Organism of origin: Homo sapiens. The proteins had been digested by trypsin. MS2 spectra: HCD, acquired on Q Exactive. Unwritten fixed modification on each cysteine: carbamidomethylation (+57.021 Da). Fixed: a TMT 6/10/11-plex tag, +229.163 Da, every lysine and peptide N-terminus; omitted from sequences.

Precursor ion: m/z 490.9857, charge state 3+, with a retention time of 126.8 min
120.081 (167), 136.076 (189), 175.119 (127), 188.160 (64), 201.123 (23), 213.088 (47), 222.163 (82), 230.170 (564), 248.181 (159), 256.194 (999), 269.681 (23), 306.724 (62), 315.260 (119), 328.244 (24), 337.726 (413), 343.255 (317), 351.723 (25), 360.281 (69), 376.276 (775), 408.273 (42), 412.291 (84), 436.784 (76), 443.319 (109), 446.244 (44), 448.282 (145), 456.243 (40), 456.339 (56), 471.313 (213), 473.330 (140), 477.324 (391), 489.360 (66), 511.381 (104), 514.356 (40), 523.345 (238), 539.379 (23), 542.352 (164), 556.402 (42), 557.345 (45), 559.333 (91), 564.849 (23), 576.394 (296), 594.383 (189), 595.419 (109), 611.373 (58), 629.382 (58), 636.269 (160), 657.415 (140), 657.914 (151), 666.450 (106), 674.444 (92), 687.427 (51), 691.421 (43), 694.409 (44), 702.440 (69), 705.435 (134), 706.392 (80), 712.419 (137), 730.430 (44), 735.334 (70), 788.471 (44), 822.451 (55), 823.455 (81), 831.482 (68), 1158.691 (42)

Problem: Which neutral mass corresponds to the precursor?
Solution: 1469.935 Da, where the mass equals 3 times (m/z − 1.00728).

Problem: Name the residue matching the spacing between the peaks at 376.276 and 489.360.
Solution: Observed difference: 113.084. Matching residue: leucine or isoleucine (L/I). Residue mass: 113.084.

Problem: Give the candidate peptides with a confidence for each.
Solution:
1) LIRAPDSLK (99%)

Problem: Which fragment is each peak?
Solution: y1 (376.276), y2 (489.360), y3 (576.394), y4 (691.421), y5 (788.471), y8²⁺ (564.849), b1 (343.255), b2 (456.339), b3²⁺ (306.724), b6²⁺ (448.282), b3-NH3 (595.419), b4-NH3 (666.450), a1 (315.260), cleaved tag (230.170)
Apparently also in the isolation window: IQASTM[Oxidation]AFK, charge 3, m/z 490.95; its peaks: b2 (471.313), y2 (523.345), b3 (542.352), y3 (594.383), b4 (629.382), b5 (730.430)